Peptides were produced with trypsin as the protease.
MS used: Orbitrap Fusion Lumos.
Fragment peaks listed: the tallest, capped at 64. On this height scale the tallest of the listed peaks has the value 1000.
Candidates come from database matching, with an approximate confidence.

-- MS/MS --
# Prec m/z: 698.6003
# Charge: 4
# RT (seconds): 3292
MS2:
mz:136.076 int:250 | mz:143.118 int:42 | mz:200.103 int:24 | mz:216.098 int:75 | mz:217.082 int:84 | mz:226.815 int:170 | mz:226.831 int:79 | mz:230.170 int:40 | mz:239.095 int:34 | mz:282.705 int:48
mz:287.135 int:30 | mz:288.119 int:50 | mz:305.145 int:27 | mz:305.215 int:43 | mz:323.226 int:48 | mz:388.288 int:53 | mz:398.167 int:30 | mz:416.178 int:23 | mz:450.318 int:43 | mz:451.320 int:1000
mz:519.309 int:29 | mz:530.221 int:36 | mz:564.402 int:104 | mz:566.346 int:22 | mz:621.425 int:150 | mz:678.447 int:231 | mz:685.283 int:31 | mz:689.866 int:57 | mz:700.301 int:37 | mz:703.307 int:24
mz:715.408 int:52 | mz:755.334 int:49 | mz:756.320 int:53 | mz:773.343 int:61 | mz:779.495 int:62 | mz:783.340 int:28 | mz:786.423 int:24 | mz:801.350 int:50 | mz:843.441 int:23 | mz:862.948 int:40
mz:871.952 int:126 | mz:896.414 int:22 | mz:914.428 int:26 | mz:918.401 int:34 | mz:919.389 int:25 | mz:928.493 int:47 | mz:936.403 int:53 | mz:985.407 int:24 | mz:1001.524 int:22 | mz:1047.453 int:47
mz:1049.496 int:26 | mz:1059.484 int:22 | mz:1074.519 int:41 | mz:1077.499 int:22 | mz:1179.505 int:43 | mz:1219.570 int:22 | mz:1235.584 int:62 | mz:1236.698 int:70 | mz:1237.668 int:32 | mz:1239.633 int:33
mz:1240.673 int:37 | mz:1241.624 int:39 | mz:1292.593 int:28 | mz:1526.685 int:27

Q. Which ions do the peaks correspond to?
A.
y1	451.320
y2	564.402
y2^2+	282.705
y3	621.425
y4	678.447
y5	779.495
y12^2+	786.423
y13^2+	843.441
y14^2+	871.952
y15^2+	928.493
b2	217.082
b3	288.119
b4	416.178
b5	530.221
b8	773.343
b9	936.403
b10	1049.496
y14-H2O^2+	862.948
y16-NH3^2+	1001.524
b4-H2O	398.167
b7-NH3	685.283
b8-H2O	755.334
b8-NH3	756.320
b9-H2O	918.401
internal-AQ	200.103
internal-NT	216.098
internal-NTA	287.135
Y immonium	136.076
whole tag	305.215

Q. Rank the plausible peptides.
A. TDAQNTAAYIGNGDRAETYTGGLK[TMTpro] (prob. 99%)

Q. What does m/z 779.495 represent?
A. m/z 779.495, ion y5, the last 5 residues (TGGLK), charge 1+.

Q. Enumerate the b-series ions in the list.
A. b2, b3, b4, b5, b8, b9 and b10.

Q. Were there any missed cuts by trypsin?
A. The number of missed sites is 1: after R15.